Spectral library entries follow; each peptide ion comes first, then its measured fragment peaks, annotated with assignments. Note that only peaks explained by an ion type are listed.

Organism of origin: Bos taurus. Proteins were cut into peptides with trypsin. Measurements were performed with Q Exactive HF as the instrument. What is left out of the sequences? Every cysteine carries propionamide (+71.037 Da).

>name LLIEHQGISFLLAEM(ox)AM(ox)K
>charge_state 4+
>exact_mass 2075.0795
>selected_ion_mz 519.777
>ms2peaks
147.113 16 <y1>
199.180 60 <a2>
227.176 28 <b2>
230.148 14 <y2-CH4SO>
294.146 15 <y2>
365.186 27 <y3>
448.219 27 <y4-CH4SO>
512.223 30 <y4>
641.257 41 <y5>
648.298 81 <y6-CH4SO>
712.298 100 <y6>
761.387 47 <y7-CH4SO>
791.435 20 <b7>
825.385 34 <y7>
904.519 20 <b8>
973.547 50 <b9-H2O>
991.559 33 <b9>
1120.625 33 <b10-H2O>
1138.633 35 <b10>
1251.714 17 <b11>
How sure: 99%

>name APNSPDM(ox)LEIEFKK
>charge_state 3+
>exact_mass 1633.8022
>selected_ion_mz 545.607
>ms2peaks
120.081 79 <immonium F>
129.102 100 <y1-H2O>
130.086 42 <y1-NH3>
141.102 42 <a2>
147.113 54 <y1>
169.097 21 <b2>
275.207 23 <y2>
299.137 29 <int PNS>
372.175 18 <int EIE>
422.277 21 <y3>
551.320 38 <y4>
582.250 39 <b6>
633.320 41 <y10^2+>
664.402 56 <y5>
775.426 19 <y6-H2O>
793.444 41 <y6>
How sure: 99%

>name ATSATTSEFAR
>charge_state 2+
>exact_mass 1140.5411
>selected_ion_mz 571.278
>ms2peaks
131.082 19 <int SA-CO>
145.097 83 <a2>
155.081 32 <b2-H2O>
159.077 20 <int SA>
161.091 4 <int TS-CO>
171.076 11 <int TS-H2O>
173.092 79 <b2>
175.120 20 <y1>
185.092 5 <int TT-H2O>
189.087 9 <int TS>
203.102 5 <int TT>
242.113 74 <b3-H2O>
246.155 7 <y2>
260.124 19 <b3>
303.165 5 <a4>
313.150 27 <b4-H2O>
331.159 6 <b4>
393.224 20 <y3>
406.199 3 <y7^2+>
414.197 6 <b5-H2O>
432.713 14 <y8-H2O^2+>
476.229 50 <y9-H2O^2+>
522.267 19 <y4>
526.752 4 <y10-H2O^2+>
609.297 68 <y5>
692.331 7 <y6-H2O>
710.346 91 <y6>
793.379 5 <y7-H2O>
811.393 100 <y7>
864.412 6 <y8-H2O>
882.431 42 <y8>
951.453 12 <y9-H2O>
969.461 79 <y9>
How sure: 99%

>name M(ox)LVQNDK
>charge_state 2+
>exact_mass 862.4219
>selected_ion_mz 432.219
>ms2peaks
72.081 29 <immonium V>
84.045 6 <immonium Q-NH3>
84.081 17 <immonium K-NH3>
86.097 6 <immonium L/I>
88.040 3 <immonium D>
101.071 5 <immonium Q>
104.053 3 <immonium M>
120.047 3 <a1>
129.102 18 <y1-H2O>
130.086 10 <y1-NH3>
147.113 20 <y1>
197.128 7 <b2-CH4SO>
213.160 2 <int LV>
228.134 10 <int VQ>
233.132 92 <a2>
261.127 24 <b2>
262.138 9 <y2>
296.197 9 <b3-CH4SO>
302.158 2 <y5^2+>
342.181 3 <b3-H2O>
358.134 4 <int QND>
359.155 4 <y3-NH3>
360.196 15 <b3>
376.183 25 <y3>
400.218 100 <p-CH4SO^2+>
423.702 3 <p-NH3^2+>
457.203 4 <int VQND>
486.229 16 <y4-H2O>
487.214 37 <y4-NH3>
504.240 27 <y4>
603.308 58 <y5>
653.323 3 <b6-CH4SO>
716.393 11 <y6>
How sure: 99%

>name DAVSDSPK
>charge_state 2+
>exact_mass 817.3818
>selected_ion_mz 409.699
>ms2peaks
70.065 23 <immonium P>
72.081 100 <immonium V>
84.081 40 <immonium K-NH3>
129.102 52 <y1-H2O>
130.086 14 <y1-NH3>
147.113 35 <y1>
159.076 80 <a2>
187.072 60 <b2>
244.165 28 <y2>
331.198 12 <y3>
446.225 11 <y4>
533.256 58 <y5>
632.322 30 <y6>
How sure: 99%

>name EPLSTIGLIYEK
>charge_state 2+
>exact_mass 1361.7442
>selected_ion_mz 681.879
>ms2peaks
129.102 57 <y1-H2O>
130.086 21 <y1-NH3>
136.075 59 <immonium Y>
147.113 52 <y1>
209.092 31 <b2-H2O>
258.145 31 <y2-H2O>
276.157 27 <y2>
284.197 20 <int IGL>
322.176 18 <b3-H2O>
409.212 15 <b4-H2O>
439.219 86 <y3>
552.301 27 <y4>
722.408 100 <y6>
835.492 61 <y7>
936.534 39 <y8>
1023.568 40 <y9>
How sure: 99%